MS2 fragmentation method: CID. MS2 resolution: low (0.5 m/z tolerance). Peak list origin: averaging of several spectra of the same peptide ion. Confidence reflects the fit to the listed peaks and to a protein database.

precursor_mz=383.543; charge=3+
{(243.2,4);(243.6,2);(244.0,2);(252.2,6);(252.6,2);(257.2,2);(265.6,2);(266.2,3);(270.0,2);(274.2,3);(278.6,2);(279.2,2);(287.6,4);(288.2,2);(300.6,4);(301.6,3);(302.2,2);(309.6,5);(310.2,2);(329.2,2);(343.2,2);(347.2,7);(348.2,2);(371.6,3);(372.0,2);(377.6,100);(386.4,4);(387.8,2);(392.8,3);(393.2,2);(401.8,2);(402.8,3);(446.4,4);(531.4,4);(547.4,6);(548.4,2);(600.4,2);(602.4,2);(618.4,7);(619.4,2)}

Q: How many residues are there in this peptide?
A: Residues: 11.

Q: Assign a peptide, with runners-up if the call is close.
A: {"TKDSVATVAEK": 0.98}

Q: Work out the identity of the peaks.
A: p-H2O+++ at 377.6 | y6 at 618.4 | y3 at 347.2 | y5 at 547.4 | y4 at 446.4 | b5 at 531.4 | y5++ at 274.2 | y8++ at 402.8 | b6 at 602.4 | y6 isotope at 619.4 | y5 isotope at 548.4

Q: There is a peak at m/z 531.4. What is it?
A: m/z 531.4 is due to b5, that is, the first 5 residues (TKDSV), charge 1+.

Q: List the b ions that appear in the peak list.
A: b5 and b6.